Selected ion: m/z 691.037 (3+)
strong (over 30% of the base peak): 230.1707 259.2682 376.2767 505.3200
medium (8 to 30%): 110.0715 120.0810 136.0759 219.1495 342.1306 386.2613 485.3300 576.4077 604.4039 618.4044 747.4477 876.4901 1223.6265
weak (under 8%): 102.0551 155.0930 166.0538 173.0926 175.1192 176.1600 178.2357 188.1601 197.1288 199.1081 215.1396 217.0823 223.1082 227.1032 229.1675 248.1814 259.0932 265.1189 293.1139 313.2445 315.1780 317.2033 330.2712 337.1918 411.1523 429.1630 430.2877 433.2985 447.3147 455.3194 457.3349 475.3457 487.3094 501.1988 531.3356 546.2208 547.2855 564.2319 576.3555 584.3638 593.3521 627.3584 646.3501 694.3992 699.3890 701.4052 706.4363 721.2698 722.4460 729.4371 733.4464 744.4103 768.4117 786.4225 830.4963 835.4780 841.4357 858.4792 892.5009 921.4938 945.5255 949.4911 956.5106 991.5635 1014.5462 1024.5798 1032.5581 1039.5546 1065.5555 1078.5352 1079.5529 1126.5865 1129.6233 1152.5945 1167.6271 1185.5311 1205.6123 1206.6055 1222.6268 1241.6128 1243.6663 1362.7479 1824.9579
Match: FVK(+229.16)PEDSYEELEK(+229.16) - secure, 99%
Modifications: a TMT 6/10/11-plex tag on K3 and a TMT 6/10/11-plex tag on K13 | Theoretical neutral mass: 2070.0927 Da | Bonds covered: 10 of 12 | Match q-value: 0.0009 | Protein match: Serine--tRNA ligase (serS, P37464) | Species: Bacillus subtilis
Peak assignments:
102.06	immonium E
120.08	immonium F
136.08	immonium Y
219.15	a(2)
230.17	intact tag
342.13	int(PED)
376.28	y(1)
429.16	int(PEDS)
487.31	y(2)-H2O
505.32	y(2)
576.41	a(3)
584.36	int(K(+229.16)PE)
604.40	b(3)
618.40	y(3)
699.39	int(K(+229.16)PED)
721.27	int(PEDSYE)
729.44	y(4)-H2O
747.45	y(4)
830.50	b(5)
858.48	y(5)-H2O
876.49	y(5)
945.53	b(6)
1014.55	b(7)-H2O
1032.56	b(7)
1039.55	y(6)
1126.59	y(7)
1241.61	y(8)
1824.96	y(11)

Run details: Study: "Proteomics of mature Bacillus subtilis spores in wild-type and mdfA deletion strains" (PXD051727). organism=Bacillus subtilis PY79. Sample details: strain: PY79; material: mature spores; extract: high pH reversed-phase peptide fraction; fraction: 2. The proteins had been digested by trypsin. MS/MS acquired on Orbitrap Fusion.